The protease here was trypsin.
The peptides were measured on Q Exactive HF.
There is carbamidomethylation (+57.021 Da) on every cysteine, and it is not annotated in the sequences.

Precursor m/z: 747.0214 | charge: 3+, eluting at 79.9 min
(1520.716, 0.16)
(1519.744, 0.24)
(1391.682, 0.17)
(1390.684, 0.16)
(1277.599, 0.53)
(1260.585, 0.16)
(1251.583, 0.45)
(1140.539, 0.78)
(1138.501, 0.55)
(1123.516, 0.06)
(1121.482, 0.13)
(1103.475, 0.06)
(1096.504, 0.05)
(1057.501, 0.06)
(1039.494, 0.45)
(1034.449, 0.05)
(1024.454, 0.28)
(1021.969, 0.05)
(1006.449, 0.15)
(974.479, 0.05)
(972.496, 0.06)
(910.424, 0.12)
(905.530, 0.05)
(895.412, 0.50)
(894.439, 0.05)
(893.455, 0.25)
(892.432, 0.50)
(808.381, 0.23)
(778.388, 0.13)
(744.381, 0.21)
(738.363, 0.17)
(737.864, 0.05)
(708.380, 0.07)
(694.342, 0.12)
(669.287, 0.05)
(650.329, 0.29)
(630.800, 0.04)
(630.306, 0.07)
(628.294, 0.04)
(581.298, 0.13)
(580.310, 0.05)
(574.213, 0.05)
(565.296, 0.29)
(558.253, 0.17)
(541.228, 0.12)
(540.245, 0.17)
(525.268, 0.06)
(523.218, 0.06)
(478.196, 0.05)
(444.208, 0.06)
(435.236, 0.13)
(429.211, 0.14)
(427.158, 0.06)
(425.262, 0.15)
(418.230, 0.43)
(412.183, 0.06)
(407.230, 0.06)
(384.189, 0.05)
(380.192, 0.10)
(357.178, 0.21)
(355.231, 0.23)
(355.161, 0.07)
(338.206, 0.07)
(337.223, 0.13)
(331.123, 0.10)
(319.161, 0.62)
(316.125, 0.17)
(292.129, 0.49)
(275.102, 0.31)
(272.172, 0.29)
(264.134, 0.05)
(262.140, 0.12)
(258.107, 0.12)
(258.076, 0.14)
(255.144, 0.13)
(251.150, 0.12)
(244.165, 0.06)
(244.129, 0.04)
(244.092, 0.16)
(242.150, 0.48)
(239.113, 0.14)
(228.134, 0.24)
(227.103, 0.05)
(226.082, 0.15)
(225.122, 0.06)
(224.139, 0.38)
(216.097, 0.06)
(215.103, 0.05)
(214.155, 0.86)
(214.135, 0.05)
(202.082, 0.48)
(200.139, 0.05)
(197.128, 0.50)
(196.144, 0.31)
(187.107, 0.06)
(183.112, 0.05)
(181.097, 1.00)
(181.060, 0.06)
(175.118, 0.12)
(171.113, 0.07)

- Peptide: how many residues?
  Length: 18 residues.

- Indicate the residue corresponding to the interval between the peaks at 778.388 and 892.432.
  The step is 114.044; asparagine (N) has residue mass 114.043 and matches it.

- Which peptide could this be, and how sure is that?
  - YQNSNIEIHTFNQSQYPR (firm, 99%)

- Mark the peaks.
  - y1, 175.118
- y2, 272.172
- y3, 435.236
- y5, 650.329
- y6, 778.388
- y7, 892.432
- y8, 1039.494
- y9, 1140.539
- y10, 1277.599
- y11, 1390.684
- y12, 1519.744
- y16^2+, 974.479
- b2, 292.129
- y2-NH3, 255.144
- y9-NH3, 1123.516
- y10-NH3, 1260.585
- y10-H2O^2+, 630.306
- y10-NH3^2+, 630.800
- y13-NH3^2+, 808.381
- b2-NH3, 275.102
- b17-NH3^2+, 1024.454
- a2, 264.134
- int NSN, 316.125
- int NIE, 357.178
- int EIH, 380.192
- int NSNI, 429.211
- int SNIE, 444.208
- y11 M+1, 1391.682
Probable second peptide in the scan: QLLNESNEFVGDK [z=2] - b2 242.150, y2 262.140, y3 319.161, b3 355.231, y4 418.230, y5 565.296, y6 694.342, y8 895.412, y10 1138.501, y11 1251.583